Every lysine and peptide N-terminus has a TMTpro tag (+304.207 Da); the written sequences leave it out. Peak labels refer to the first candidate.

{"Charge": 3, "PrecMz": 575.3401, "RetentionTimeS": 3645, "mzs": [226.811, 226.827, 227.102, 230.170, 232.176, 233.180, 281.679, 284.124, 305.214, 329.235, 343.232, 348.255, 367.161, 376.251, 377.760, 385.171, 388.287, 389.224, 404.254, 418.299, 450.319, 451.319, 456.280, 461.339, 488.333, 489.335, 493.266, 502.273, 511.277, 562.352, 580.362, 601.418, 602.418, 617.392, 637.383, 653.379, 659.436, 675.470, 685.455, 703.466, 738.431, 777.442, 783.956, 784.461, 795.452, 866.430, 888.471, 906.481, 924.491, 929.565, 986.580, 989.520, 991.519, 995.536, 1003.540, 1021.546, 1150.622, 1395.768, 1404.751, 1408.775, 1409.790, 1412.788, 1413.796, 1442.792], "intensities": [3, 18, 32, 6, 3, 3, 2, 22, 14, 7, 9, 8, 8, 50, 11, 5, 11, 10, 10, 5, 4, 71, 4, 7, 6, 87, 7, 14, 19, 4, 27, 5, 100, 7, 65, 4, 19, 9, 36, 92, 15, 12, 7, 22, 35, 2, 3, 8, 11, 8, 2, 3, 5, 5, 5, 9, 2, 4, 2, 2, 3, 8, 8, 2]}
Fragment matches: y1 (451.319) | y2 (580.362) | y3 (637.383) | y4 (738.431) | y5 (795.452) | y6 (924.491) | y7 (1021.546) | y7(2+) (511.277) | b1 (376.251) | b2 (489.335) | b3 (602.418) | b4 (703.466) | b6 (929.565) | b7 (986.580) | y2-18 (562.352) | y2-18(2+) (281.679) | y5-18 (777.442) | y5-18(2+) (389.224) | y6-18 (906.481) | y7-18 (1003.540) | y7-18(2+) (502.273) | b4-18 (685.455) | a1 (348.255) | a2 (461.339) | a4 (675.470) | internal-PE (227.102) | internal-PEG (284.124) | internal-TPEG (385.171) | intact tag (305.214)
Proposed peptide: ALLTPEGTGEK - 99%
Modified residues: only the fixed ones
Calculated mass: 1723.0013 Da
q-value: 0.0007
Measured neutral mass: 1722.998 Da
Specificity: one end was not made by the enzyme

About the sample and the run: Digestion enzyme: trypsin. The experiment used Orbitrap Fusion Lumos as its mass spectrometer.